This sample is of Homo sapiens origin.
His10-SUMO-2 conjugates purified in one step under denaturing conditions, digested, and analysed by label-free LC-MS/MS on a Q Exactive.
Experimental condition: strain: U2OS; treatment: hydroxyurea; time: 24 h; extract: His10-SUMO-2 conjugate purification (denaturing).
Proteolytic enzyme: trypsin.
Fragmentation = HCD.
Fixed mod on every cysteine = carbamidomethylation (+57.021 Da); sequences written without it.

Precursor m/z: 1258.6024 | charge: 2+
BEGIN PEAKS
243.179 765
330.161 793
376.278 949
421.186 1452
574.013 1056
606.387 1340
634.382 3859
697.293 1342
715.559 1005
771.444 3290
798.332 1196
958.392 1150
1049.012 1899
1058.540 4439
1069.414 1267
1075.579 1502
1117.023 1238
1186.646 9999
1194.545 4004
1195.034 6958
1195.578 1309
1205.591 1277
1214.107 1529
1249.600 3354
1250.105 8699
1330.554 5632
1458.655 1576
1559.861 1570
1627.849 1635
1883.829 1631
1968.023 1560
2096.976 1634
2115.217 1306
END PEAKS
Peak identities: y4 (421.19); y6 (697.29); y7 (798.33); y8 (958.39); y11 (1330.55); y12 (1458.66); b5 (634.38); b6 (771.44); b9 (1058.54); b10 (1186.65); y9-NH3 (1069.41); a5 (606.39); precursor-H2O(2+) (1249.60); precursor-NH3(2+) (1250.11)
Hits:
1) RHQLVHTGEKPFQCTFEGCGK - 0.90
Modified residues: only the fixed ones
Molecular formula: C108H166N34O32S2
Theoretical neutral mass: 2515.1849 Da
Observed mass: 2515.190 Da